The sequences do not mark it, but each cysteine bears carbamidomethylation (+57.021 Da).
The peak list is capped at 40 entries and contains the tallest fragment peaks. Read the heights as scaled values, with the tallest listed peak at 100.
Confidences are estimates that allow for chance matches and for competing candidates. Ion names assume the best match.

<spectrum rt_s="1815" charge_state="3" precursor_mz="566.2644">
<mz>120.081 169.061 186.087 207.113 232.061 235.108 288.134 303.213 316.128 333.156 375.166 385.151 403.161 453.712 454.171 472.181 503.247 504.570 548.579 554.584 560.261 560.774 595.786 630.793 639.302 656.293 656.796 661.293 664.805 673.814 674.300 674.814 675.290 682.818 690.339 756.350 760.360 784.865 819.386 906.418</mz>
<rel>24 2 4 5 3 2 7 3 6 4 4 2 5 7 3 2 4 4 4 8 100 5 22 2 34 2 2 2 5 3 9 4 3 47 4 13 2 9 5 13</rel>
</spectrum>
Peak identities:
ion	m/z
immonium F	120.08
b2-NH3	169.06
b2	186.09
int(FS-CO)	207.11
int(FS)	235.11
y2	303.21
b3-NH3	316.13
b3	333.16
b4-NH3	403.16
y7 2+	453.71
y8 2+	503.25
y13 3+	504.57
y9 2+	560.26
y10 2+	595.79
y11-NH3 2+	630.79
y11 2+	639.30
y12-H2O 2+	673.81
y12 2+	682.82
y5	690.34
y13 2+	756.35
y14 2+	784.87
y6	819.39
y7	906.42
First choice: QGFSSANVSEEEERK, probability 0.99
Modifications: none; Formula: C69H109N21O29; Explained intensity: 82%; Species: Homo sapiens; Residues whose order the peaks leave open: R14-K15

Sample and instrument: Species of origin: Homo sapiens. Frag. method: HCD.